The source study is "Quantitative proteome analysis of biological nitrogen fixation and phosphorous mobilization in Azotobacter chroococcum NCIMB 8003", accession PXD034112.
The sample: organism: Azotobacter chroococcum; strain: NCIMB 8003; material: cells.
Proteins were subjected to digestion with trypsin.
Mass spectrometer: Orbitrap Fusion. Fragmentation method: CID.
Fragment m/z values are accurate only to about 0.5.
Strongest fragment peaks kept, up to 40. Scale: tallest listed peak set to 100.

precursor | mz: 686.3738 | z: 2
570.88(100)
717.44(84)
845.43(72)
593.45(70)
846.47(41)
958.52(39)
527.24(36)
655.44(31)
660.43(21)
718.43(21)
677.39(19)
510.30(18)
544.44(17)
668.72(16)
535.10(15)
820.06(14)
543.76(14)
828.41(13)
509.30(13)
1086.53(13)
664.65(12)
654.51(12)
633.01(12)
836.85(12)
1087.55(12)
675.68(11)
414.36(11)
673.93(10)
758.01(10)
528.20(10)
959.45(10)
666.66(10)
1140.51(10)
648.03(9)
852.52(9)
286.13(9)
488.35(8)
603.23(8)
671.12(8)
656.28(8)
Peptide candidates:
1. SVVQIQGGDLEAR, probability 99%
PTMs: none
Chemical formula: C57H98N18O21
Mass error: +12.9 ppm
Explained intensity: 65%
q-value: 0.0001
Explained peaks:
570.88(100) "none"
717.44(84) "y_7"
845.43(72) "y_8"
593.45(70) "y_11^2"
846.47(41) "y_8+i"
958.52(39) "y_9"
527.24(36) "b_5"
655.44(31) "b_6"
660.43(21) "y_6"
718.43(21) "y_7+i"
677.39(19) "precursor-H2O^2"
510.30(18) "b_5-NH3"
544.44(17) "none"
668.72(16) "none"
535.10(15) "none"
820.06(14) "none"
543.76(14) "y_10^2"
828.41(13) "y_8-NH3"
509.30(13) "b_5-H2O"
1086.53(13) "y_10"
664.65(12) "none"
654.51(12) "none"
633.01(12) "none"
836.85(12) "none"
1087.55(12) "none"
675.68(11) "none"
414.36(11) "b_4"
673.93(10) "none"
758.01(10) "none"
528.20(10) "b_5+i"
959.45(10) "y_9+i"
666.66(10) "none"
1140.51(10) "none"
648.03(9) "none"
852.52(9) "none"
286.13(9) "b_3"
488.35(8) "y_4"
603.23(8) "y_5"
671.12(8) "none"
656.28(8) "b_6+i"